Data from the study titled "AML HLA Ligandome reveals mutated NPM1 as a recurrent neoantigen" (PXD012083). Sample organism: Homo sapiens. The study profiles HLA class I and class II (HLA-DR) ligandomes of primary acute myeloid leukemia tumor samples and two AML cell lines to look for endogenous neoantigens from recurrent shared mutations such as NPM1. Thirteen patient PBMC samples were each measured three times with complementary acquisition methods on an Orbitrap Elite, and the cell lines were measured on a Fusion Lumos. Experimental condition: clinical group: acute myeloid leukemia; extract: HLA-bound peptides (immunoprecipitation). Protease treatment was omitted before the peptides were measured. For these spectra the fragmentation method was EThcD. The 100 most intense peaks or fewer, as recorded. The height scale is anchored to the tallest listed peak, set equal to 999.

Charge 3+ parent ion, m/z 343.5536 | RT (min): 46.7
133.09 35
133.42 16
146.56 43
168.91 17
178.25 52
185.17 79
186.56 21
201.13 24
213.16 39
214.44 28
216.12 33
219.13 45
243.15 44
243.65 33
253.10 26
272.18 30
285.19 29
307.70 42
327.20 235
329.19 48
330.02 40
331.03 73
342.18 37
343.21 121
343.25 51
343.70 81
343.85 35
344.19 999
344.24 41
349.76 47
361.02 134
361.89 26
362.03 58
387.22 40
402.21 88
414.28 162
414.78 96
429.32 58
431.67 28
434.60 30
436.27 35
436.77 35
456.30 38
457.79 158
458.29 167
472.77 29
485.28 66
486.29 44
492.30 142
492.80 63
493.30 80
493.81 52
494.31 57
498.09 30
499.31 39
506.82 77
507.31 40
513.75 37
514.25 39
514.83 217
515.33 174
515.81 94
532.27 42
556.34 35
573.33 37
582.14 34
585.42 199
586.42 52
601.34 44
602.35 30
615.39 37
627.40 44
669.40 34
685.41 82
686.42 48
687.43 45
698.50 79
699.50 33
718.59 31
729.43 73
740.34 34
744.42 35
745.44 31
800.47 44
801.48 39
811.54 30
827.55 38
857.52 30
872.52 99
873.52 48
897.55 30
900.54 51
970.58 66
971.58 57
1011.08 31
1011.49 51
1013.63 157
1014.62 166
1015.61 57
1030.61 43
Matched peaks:
  185.17 a(2)
  201.13 y(2)-H2O
  213.16 b(2)
  219.13 y(2)
  349.76 c(6)++
  414.28 c(7)++
  414.78 c(7)++ 13C
  429.32 c(4)
  457.79 c(8)++
  458.29 c(8)++ 13C
  514.83 p++
  515.33 p++ 13C
  585.42 c(5)
  586.42 c(5) 13C
  601.34 z(5)
  602.35 z(5)+H
  698.50 c(6)
  699.50 c(6) 13C
  729.43 z(6)
  800.47 z(7)
  801.48 z(7)+H
  827.55 c(7)
  897.55 b(8)
First choice: IVAKRLESL (99%)
Formula: C46H85N13O13
Monoisotopic mass: 1027.6390 Da
Matched intensity: 28%
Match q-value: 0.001
Precursor neutral mass: 1027.639 Da